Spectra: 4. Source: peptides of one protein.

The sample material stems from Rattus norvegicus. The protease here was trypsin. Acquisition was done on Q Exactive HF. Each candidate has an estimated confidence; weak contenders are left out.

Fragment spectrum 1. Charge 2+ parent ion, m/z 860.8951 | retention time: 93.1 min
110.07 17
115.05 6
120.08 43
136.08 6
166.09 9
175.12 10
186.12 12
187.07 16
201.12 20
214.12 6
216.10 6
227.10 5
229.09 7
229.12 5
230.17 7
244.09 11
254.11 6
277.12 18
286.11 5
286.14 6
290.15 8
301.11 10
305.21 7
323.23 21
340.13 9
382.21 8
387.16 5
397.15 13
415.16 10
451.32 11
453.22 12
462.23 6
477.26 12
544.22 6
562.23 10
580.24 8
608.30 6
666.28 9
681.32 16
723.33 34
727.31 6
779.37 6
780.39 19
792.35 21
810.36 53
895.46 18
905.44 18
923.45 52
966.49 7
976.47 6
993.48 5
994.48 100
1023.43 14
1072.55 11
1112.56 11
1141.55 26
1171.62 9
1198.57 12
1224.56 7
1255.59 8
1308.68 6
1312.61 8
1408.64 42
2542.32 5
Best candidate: (tmtpro)-GDMDSLAFGGGGGEF
Conf.: 99%
Fragment matches: 166.09: y_1 +F; 580.24: y_7; 727.31: y_8 +F; 477.26: b_2 +(tmtpro)-GD; 608.30: b_3 +M; 723.33: b_4 +D; 810.36: b_5 +S; 923.45: b_6 +L; 994.48: b_7 +A; 1141.55: b_8 +F; 1198.57: b_9 +G; 1255.59: b_10 +G; 1312.61: b_11 +G; 277.12: y_2-H2O; 562.23: y_7-H2O; 792.35: b_5-H2O; 905.44: b_6-H2O; 976.47: b_7-H2O; 1408.64: b_13-H2O; 895.46: a_6; 966.49: a_7; 115.05: int GG; 187.07: int GE; 201.12: int SL; 229.09: int GGGG; 244.09: int GGE; 301.11: int GGGE; 120.08: imm F; 305.21: intact tag

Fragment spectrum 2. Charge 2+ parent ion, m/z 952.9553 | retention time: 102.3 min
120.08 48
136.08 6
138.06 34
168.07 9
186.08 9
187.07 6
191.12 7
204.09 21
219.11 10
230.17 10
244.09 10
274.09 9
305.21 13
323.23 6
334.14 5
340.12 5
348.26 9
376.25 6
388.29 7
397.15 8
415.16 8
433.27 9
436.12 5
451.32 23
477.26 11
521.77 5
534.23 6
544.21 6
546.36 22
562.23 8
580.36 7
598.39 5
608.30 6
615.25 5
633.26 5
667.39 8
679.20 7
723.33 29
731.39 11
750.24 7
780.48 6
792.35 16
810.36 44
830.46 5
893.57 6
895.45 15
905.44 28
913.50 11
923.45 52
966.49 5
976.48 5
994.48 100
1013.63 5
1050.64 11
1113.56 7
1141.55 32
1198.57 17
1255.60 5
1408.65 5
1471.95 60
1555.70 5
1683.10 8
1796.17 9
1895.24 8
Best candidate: (tmtpro)-GDMDSLAFGGGGGEFAL
Conf.: 99%
Fragment matches: 477.26: b_2 +(tmtpro)-GD; 608.30: b_3 +M; 723.33: b_4 +D; 810.36: b_5 +S; 923.45: b_6 +L; 994.48: b_7 +A; 1141.55: b_8 +F; 1198.57: b_9 +G; 1255.60: b_10 +G; 1555.70: b_14; 792.35: b_5-H2O; 905.44: b_6-H2O; 976.48: b_7-H2O; 1408.65: b_13-H2O; 895.45: a_6; 966.49: a_7; 1113.56: a_8; 187.07: int GE; 191.12: int AF-CO; 219.11: int AF; 244.09: int GGE; 334.14: int GEF; 120.08: imm F; 305.21: intact tag

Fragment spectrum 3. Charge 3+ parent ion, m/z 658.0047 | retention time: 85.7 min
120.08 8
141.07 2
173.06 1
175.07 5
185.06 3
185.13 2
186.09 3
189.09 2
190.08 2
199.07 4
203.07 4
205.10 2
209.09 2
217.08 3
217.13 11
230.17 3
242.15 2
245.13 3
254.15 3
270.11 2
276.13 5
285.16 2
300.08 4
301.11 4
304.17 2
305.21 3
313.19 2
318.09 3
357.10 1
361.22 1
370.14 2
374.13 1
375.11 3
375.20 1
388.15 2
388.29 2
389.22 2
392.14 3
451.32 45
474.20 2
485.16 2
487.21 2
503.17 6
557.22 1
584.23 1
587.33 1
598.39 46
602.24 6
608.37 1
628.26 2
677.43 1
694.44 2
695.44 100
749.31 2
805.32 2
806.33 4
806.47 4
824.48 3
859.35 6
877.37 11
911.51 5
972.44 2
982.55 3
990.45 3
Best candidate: DSDGQVFGALASEPFK(tmtpro)
Conf.: 99%
Fragment matches: 451.32: y_1 +K(tmtpro); 598.39: y_2 +F; 695.44: y_3 +P; 824.48: y_4 +E; 911.51: y_5 +S; 982.55: y_6 +A; 203.07: b_2 +DS; 318.09: b_3 +D; 375.11: b_4 +G; 503.17: b_5 +Q; 602.24: b_6 +V; 749.31: b_7 +F; 806.33: b_8 +G; 877.37: b_9 +A; 990.45: b_10 +L; 677.43: y_3-H2O; 806.47: y_4-H2O; 185.06: b_2-H2O; 300.08: b_3-H2O; 357.10: b_4-H2O; 485.16: b_5-H2O; 584.23: b_6-H2O; 859.35: b_9-H2O; 972.44: b_10-H2O; 175.07: a_2; 173.06: int DG; 185.13: int AL; 186.09: int GQ; 189.09: int SE-CO; 199.07: int SE-H2O; 205.10: int FG; 217.08: int SE; 217.13: int PF-CO; 242.15: int GAL; 245.13: int PF; 276.13: int FGA; 285.16: int GQV; 301.11: int DGQ; 304.17: int VFG; 313.19: int GALA; 375.20: int QVF; 388.15: int SDGQ; 389.22: int FGAL; 120.08: imm F; 305.21: intact tag

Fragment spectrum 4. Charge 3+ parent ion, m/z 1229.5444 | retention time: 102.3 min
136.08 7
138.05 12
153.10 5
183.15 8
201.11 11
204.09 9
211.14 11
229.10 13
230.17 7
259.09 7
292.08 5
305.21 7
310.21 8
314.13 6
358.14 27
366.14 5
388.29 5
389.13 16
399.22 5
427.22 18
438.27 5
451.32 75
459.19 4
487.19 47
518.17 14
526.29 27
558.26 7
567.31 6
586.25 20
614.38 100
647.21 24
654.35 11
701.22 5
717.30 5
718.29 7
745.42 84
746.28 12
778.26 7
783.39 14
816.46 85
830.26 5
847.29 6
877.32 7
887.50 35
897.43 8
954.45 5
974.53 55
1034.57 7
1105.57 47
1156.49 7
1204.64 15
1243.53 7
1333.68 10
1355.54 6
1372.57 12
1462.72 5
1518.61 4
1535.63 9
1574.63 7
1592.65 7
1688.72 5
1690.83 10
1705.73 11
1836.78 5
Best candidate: TDPLVQENGC(cam)EEYGIMC(cam)PMEEVMSAAMYK(tmtpro)
Conf.: 99%
Fragment matches: 451.32: y_1 +K(tmtpro); 614.38: y_2 +Y; 745.42: y_3 +M; 816.46: y_4 +A; 887.50: y_5 +A; 974.53: y_6 +S; 1105.57: y_7 +M; 1204.64: y_8 +V; 1333.68: y_9 +E; 1462.72: y_10 +E; 1690.83: y_12 +PM; 314.13: b_3 +TDP; 427.22: b_4 +L; 526.29: b_5 +V; 654.35: b_6 +Q; 783.39: b_7 +E; 897.43: b_8 +N; 954.45: b_9 +G; 1243.53: b_11 +C(cam)E; 1372.57: b_12 +E; 1535.63: b_13 +Y; 1592.65: b_14 +G; 1705.73: b_15 +I; 1836.78: b_16 +M; 1355.54: b_12-NH3; 1518.61: b_13-NH3; 1574.63: b_14-H2O; 1688.72: b_15-NH3; 399.22: a_4; 183.15: int PL-CO; 201.11: int PM-CO; 211.14: int PL; 229.10: int PM; 259.09: int EE; 292.08: int MC(cam); 310.21: int PLV; 358.14: int PME; 389.13: int MC(cam)P; 438.27: int PLVQ; 487.19: int PMEE; 518.17: int C(cam)PME; 567.31: int PLVQE; 586.25: int PMEEV; 717.30: int PMEEVM; 136.08: imm Y; 305.21: intact tag

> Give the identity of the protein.
Oxidation resistance protein 1 (Oxr1, Q4V8B0).

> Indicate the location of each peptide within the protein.
TDPLVQENGCEEYGIMCPMEEVMSAAMYK (240-268), DSDGQVFGALASEPFK (734-749), GDMDSLAFGGGGGEF (784-798), GDMDSLAFGGGGGEFAL (784-800).

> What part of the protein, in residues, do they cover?
Covered: 62 of 839 residues = 7%.